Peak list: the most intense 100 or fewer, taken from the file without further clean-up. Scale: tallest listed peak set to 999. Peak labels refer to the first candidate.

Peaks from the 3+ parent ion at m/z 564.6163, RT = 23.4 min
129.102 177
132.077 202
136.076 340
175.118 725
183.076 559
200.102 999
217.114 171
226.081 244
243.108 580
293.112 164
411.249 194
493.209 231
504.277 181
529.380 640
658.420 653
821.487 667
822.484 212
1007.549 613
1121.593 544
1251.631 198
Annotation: y1 +R = 175.118 | y4 +ILK = 529.380 | y5 +E = 658.420 | y6 +Y = 821.487 | y6(2+) = 411.249 | y8 +GE = 1007.549 | y8(2+) = 504.277 | y9 +N = 1121.593 | b2 +AQ = 200.102 | b2-NH3 = 183.076 | int QN = 243.108 | int EY = 293.112 | imm. Y = 136.076 | y6+i = 822.484
Putative peptide: AQNQENGEYEILKR - 99%
Molecular formula: C71H114N22O26 | Calculated mass: 1690.8275 Da | Explained intensity: 85% | Cleavages seen: 7 of 13 | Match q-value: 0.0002 | Stretches of unproven order: A1-Q2, N3-E5, G7-E8, I11-K13

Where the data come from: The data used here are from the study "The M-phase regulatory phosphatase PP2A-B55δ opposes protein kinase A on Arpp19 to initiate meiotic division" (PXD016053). organism=Xenopus laevis. Proteins trypsin-digested overnight, desalted on ZipTip C18; nanoLC (50 cm PepMap C18, 98 min gradient) on Q Exactive Plus, full scan 70,000 resolution, HCD Top20 data-dependent MS/MS. The peptides result from digestion with trypsin. The spectra were recorded on Q Exactive Plus.